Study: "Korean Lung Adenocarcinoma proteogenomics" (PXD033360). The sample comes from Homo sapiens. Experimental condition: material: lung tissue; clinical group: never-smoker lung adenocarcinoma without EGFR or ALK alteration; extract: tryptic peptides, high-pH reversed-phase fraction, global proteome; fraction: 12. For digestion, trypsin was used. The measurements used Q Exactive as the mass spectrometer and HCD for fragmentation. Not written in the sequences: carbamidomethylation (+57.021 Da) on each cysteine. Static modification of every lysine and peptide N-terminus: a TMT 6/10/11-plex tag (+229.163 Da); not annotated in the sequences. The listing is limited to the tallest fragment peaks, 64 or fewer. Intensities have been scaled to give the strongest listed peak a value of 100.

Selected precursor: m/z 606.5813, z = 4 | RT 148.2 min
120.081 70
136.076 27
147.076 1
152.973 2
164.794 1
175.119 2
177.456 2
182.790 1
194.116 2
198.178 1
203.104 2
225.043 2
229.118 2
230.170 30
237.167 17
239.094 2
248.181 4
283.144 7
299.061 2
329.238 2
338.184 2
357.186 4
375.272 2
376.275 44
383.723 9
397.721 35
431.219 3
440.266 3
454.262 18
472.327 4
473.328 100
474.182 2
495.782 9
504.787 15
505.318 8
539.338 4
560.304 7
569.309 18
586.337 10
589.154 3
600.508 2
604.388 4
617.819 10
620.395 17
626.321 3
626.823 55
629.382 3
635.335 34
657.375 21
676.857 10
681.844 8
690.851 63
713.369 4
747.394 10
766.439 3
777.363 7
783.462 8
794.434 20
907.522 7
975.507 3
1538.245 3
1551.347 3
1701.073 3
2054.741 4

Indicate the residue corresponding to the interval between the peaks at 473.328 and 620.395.
A residue mass of 147.068, that of phenylalanine (F), matches the observed gap of 147.067.

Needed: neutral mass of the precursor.
2422.296 Da. Working: subtract the proton mass 1.00728 from the m/z, then multiply by 4.

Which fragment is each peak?
  120.08 F immonium
  136.08 Y immonium
  230.17 cleaved tag
  237.17 y2++
  329.24 b1
  376.28 y1
  383.72 y4-NH3++
  397.72 b5++
  440.27 b2-NH3
  454.26 b6++
  473.33 y2
  474.18 internal TEDQ
  495.78 b7-H2O++
  504.79 b7++
  560.30 b8-H2O++
  569.31 b8++
  586.34 b3
  617.82 b9-H2O++
  620.40 y3
  626.82 b9++
  629.38 a4
  635.34 y8-NH3++
  657.38 b4
  681.84 b10-H2O++
  690.85 b10++
  747.39 b11++
  766.44 y4-NH3
  783.46 y4
  794.43 b5
  907.52 b6

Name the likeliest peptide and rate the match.
VQEAHLTEDQIFYFPK
Chance of being right: 99%

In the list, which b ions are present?
b1, b3, b4, b5, b6, b7, b8, b9, b10 and b11.

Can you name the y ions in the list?
y1, y2, y3 and y4.

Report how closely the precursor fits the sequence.
Error in ppm: +0.9 (calculated m/z 606.5807).

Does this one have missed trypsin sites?
It has none.